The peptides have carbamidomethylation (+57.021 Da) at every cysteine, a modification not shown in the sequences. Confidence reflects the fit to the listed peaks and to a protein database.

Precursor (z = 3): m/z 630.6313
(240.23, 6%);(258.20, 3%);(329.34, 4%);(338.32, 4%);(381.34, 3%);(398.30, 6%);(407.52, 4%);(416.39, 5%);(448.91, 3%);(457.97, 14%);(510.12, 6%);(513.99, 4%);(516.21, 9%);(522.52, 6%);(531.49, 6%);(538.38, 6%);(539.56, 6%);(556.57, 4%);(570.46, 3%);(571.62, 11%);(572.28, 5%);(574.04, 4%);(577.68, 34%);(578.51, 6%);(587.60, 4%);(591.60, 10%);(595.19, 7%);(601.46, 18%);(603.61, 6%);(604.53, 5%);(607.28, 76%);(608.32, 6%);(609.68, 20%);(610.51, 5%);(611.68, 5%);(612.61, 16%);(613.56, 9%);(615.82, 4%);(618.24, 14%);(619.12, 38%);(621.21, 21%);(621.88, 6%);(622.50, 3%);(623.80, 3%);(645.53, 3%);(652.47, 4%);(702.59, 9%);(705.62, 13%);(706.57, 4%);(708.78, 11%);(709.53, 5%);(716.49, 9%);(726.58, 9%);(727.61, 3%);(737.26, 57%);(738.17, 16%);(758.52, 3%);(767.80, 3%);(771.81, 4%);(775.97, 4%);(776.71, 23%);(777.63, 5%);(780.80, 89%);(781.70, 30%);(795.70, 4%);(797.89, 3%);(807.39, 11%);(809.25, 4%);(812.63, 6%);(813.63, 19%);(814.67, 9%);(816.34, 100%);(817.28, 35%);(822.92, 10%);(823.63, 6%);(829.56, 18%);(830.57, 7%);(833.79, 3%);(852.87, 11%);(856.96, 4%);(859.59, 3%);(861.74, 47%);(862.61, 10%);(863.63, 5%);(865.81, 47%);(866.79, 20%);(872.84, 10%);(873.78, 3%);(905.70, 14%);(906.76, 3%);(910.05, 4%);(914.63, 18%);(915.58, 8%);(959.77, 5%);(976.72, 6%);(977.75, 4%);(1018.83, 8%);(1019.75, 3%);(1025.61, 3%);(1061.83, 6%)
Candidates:
#1 APGNFNDLFTSNNDHVK (almost certain, 99%)
Modified residues: none
Elemental formula: C82H120N24O28
Monoisotopic mass: 1888.8704 Da
Precursor error: +0.9 ppm
Backbone bonds with an ion: 12 of 16
Precursor neutral mass: 1888.872 Da
Specificity: one end was not made by the enzyme
Order not fixed by the main ion series: G3-F5, N13-H15
Ions assigned:
y5 612.61
y6 726.58
y7 813.63
y8 914.63
y8^2 457.97
y11^2 645.53
y12^2 702.59
y15^2 861.74
y16^2 910.05
y16^3 607.28
b6 601.46
b7 716.49
b8 829.56
b15^2 822.92
b16^2 872.84
y6-NH3 709.53
y6 isotope 727.61
y7 isotope 814.67
b8 isotope 830.57
y8 isotope 915.58

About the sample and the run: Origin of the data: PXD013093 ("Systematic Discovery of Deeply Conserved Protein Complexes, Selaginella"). Sample: Selaginella moellendorffii. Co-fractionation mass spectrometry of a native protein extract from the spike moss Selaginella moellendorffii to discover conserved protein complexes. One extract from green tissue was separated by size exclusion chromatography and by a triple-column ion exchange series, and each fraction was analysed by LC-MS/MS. Conditions of this sample: run type: fraction series; material: green tissue; extract: native protein extract, size exclusion chromatography; fraction: SEC fraction 30. The enzyme used for digestion was trypsin. Spectra from Orbitrap Fusion Lumos. Fragments were measured at unit resolution, so match them within 0.5 m/z.